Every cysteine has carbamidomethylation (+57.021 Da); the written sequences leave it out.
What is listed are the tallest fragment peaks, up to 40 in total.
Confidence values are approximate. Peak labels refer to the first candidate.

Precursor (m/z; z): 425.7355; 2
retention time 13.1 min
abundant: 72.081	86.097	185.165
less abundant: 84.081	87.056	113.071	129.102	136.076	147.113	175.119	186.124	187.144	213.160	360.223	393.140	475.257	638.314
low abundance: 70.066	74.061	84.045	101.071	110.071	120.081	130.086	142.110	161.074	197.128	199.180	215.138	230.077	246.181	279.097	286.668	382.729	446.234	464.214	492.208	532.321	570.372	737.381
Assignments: 147.113 [y1]; 246.181 [y2]; 360.223 [y3]; 638.314 [y5]; 737.381 [y6]; 213.160 [b2]; 129.102 [y1-H2O]; 130.086 [y1-NH3]; 185.165 [a2]; 230.077 [int(DN)]; 279.097 [int(YD)]; 393.140 [int(YDN)]; 492.208 [int(VYDN)]; 72.081 [imm(V)]; 84.081 [imm(K-NH3)]; 86.097 [imm(L/I)]; 87.056 [imm(N)]; 136.076 [imm(Y)]
Peptide: LVYDNVK (99%)
Chemical formula: C39H63N9O12
Calculated mass: 849.4596 Da
Precursor mass error: -3.7 ppm
Bond coverage: 5 of 6
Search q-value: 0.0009
Species: Acetivibrio thermocellus
Measured neutral mass: 849.456 Da
Stretches of unproven order: Y3-D4

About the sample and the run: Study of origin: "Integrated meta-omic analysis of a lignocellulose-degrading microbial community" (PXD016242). The sample: organism: SEM1b microbial consortium (Ruminiclostridium thermocellum, Coprothermobacter proteolyticus, Methanothermobacter thermautotrophicus and others); material: cells from culture; medium: spruce cellulose medium; time: 13 h. enzyme=trypsin. Instrument used: Q Exactive. Fragmentation used: HCD.